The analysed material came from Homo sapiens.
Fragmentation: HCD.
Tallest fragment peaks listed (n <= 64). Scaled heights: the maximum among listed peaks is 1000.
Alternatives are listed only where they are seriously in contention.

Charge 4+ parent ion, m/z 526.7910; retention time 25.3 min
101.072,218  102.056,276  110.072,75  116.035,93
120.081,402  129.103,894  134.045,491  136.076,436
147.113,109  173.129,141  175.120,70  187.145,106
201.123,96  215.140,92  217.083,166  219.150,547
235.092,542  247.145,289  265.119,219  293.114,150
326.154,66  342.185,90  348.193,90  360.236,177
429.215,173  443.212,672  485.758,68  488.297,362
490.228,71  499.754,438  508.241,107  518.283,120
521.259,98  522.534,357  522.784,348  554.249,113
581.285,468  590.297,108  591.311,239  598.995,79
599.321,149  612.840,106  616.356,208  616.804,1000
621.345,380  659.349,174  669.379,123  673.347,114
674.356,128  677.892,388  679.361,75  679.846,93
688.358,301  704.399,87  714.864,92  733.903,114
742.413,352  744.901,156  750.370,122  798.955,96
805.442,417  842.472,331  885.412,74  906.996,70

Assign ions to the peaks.
y1 (147.113) | y3 (360.236) | y4 (488.297) | y5 (616.356) | y10++ (621.345) | y11++ (677.892) | y12++ (742.413) | y13++ (798.955) | y14++ (842.472) | y15++ (906.996) | y16+++ (659.349) | b4 (508.241) | b6 (750.370) | b9++ (590.297) | b11++ (688.358) | b12++ (744.901) | y1-H2O (129.103) | y5-NH3 (599.321) | y10-NH3++ (612.840) | y11-NH3++ (669.379) | y12-NH3++ (733.903) | b4-H2O (490.228) | b9-H2O++ (581.285) | b11-NH3++ (679.846) | precursor-NH3++++ (522.534) | imm. Q (101.072) | imm. E (102.056) | imm. Y (136.076) | precursor-NH3++++ 13C (522.784)

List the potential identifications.
KYESLELC(cam)RPVLQQGRK (99%)

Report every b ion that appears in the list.
b4, b6, b9, b11 and b12.

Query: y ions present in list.
y1, y3, y4, y5, y10, y11, y12, y13, y14, y15 and y16.